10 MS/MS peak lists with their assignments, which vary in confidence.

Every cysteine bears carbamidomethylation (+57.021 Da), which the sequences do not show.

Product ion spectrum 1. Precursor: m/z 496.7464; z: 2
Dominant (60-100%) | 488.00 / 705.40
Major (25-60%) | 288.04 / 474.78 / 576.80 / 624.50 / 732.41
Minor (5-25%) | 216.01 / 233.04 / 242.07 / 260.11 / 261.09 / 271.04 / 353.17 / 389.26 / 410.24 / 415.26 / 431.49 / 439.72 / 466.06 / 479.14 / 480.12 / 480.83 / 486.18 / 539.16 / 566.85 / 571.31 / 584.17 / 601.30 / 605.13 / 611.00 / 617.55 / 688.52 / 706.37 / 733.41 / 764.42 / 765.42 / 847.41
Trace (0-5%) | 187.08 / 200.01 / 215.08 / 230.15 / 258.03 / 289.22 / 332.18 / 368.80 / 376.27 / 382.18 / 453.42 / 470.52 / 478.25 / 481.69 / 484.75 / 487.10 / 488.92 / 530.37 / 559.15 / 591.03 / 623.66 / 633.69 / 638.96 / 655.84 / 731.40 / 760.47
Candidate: unassigned

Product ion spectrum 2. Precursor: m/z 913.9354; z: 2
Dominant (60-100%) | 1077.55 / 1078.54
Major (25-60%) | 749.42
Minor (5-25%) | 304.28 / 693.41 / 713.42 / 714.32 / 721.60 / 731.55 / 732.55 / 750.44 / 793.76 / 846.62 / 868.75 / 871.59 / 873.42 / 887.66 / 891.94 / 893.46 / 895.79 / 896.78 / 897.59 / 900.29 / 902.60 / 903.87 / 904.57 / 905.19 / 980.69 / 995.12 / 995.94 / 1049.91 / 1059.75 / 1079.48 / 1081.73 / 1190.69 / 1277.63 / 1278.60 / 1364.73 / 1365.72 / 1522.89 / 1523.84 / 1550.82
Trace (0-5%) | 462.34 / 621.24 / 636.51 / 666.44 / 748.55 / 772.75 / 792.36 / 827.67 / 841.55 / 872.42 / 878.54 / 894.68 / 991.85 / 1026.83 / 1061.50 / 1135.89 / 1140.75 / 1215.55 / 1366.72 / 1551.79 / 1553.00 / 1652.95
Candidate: KFWSSLPSTVCNDER as its M+1 isotope
Est. probability: 99%
PTMs: only the fixed ones | Intensity explained: 56% | Residues the ladder does not order: K1-F2, C11-D13, E14-R15
Ion assignments: y2 304.28, b3 462.34, b5 636.51, y5 693.41, a6 721.60, b6-H2O 731.55, b6 749.42, b6+i 750.44, y6 792.36, b7 846.62, y7 893.46, precursor-H2O(2+) 904.57, y9 1077.55, y9+i 1078.54, y10 1190.69, y11 1277.63, y12 1364.73, y12+i 1365.72, b13 1522.89, y13 1550.82, y13+i 1551.79

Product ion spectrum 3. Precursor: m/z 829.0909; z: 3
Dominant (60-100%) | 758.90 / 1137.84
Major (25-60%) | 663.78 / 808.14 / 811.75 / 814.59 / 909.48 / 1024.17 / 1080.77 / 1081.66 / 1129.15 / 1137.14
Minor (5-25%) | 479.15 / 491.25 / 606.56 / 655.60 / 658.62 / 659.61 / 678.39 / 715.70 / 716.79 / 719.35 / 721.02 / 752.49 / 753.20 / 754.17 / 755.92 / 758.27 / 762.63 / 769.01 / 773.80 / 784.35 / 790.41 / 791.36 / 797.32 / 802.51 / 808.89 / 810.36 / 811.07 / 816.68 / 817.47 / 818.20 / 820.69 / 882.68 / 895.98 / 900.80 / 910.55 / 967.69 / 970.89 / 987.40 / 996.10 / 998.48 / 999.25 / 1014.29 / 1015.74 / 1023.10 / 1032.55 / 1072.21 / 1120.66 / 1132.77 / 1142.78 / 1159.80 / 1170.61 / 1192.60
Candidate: no peptide assigned

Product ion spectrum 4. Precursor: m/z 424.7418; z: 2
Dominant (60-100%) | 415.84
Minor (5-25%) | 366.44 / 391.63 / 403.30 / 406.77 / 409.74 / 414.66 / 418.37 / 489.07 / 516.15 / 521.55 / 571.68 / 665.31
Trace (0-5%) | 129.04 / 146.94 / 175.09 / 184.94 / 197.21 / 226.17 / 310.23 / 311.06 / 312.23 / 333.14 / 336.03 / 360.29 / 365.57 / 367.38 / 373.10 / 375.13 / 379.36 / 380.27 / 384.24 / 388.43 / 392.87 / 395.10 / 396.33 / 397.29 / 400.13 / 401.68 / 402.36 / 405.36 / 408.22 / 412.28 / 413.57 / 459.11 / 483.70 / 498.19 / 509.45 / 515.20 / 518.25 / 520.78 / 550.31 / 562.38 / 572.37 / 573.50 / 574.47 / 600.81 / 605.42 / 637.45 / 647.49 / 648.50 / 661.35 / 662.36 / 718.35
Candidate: unassigned

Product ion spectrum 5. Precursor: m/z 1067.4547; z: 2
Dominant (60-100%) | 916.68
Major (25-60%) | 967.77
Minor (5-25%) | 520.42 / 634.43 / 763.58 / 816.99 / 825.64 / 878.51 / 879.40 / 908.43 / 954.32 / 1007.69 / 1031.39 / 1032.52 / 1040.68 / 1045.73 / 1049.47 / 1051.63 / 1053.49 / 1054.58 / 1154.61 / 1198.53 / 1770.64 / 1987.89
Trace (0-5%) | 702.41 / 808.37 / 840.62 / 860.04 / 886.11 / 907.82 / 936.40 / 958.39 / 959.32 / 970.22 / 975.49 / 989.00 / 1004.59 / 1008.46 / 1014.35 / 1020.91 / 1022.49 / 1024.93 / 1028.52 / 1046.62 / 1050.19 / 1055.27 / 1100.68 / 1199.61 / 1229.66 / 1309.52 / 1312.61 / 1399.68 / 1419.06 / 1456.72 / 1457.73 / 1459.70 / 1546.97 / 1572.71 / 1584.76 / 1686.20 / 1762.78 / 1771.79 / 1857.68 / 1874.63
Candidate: not identified

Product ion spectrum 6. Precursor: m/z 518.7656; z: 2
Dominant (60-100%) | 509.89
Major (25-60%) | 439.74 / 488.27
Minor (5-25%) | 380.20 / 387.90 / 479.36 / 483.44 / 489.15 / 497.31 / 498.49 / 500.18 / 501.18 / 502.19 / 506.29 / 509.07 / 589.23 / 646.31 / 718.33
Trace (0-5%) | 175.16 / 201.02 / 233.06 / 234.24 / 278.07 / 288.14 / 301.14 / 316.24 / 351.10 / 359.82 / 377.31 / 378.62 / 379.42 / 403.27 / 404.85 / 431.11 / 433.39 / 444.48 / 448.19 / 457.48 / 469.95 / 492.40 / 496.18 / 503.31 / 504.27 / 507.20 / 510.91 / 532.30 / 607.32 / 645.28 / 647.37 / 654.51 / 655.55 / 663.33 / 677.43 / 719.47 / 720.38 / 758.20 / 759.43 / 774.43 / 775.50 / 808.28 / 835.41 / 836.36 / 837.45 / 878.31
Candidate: CTEAGKSKR
Est. probability: 95%
PTMs: only the fixed ones | Intensity explained: 32% | Residues the ladder does not order: C1-E3, A4-K8
Ion assignments: y1 175.16, b5-H2O 501.18, b5-H2O+i 502.19, precursor-H2O(2+) 509.89, y6 646.31

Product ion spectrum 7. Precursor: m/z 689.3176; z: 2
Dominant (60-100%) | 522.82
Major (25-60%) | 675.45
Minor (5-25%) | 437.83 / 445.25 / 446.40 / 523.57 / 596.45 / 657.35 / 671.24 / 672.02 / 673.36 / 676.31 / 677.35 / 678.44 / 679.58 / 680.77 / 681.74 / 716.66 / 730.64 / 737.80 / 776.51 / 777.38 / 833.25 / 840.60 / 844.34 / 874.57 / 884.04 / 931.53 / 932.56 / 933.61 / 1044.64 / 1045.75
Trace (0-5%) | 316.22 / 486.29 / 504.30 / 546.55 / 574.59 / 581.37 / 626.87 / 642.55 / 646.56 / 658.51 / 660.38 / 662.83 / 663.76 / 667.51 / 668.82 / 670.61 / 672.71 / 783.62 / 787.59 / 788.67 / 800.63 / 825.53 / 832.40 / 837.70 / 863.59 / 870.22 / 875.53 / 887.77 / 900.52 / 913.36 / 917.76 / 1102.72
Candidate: none found

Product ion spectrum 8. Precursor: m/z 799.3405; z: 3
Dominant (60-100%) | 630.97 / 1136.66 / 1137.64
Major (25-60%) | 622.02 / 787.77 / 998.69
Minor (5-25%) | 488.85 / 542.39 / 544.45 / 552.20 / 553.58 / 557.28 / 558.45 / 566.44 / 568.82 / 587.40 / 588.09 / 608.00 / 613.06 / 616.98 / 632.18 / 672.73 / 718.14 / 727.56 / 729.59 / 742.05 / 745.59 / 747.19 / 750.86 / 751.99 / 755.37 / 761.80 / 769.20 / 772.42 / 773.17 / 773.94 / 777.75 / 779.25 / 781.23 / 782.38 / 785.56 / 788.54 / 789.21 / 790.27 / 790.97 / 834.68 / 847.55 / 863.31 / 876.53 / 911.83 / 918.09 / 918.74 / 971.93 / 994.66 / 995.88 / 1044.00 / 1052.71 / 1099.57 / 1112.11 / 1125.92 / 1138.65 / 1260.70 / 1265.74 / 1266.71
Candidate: unknown

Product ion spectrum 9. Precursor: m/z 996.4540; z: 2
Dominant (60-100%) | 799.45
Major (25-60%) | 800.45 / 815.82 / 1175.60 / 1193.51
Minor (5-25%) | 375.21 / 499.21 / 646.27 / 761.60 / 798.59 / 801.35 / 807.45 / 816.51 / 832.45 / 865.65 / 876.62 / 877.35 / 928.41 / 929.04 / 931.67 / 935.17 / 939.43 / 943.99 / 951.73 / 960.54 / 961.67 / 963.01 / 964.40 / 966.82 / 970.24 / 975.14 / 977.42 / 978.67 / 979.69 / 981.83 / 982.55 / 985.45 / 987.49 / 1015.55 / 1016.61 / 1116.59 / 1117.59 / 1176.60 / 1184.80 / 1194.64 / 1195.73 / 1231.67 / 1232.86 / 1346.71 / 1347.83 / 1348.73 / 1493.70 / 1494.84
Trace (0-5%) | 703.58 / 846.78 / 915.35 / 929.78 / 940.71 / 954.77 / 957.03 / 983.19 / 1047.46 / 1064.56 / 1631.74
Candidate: not identified

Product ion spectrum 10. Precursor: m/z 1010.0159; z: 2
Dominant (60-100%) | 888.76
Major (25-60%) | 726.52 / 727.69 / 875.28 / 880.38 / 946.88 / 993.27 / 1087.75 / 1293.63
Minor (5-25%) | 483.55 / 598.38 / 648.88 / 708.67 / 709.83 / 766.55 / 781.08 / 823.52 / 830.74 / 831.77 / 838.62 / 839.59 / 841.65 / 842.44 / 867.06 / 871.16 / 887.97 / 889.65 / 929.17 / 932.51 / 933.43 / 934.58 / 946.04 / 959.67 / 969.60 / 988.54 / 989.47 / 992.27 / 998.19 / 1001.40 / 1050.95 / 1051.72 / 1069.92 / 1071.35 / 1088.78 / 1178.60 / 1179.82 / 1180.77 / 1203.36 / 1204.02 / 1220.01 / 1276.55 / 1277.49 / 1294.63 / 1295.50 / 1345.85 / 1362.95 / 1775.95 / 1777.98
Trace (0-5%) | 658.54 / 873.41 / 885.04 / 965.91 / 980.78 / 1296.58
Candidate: no peptide assigned

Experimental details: Derived from Mus musculus. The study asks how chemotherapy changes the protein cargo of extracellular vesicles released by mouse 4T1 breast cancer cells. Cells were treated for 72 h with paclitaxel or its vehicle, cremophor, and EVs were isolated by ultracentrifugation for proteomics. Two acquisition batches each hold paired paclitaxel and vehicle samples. Instrument = LTQ Orbitrap Elite. The fragment scans are low resolution (about ±0.5 m/z).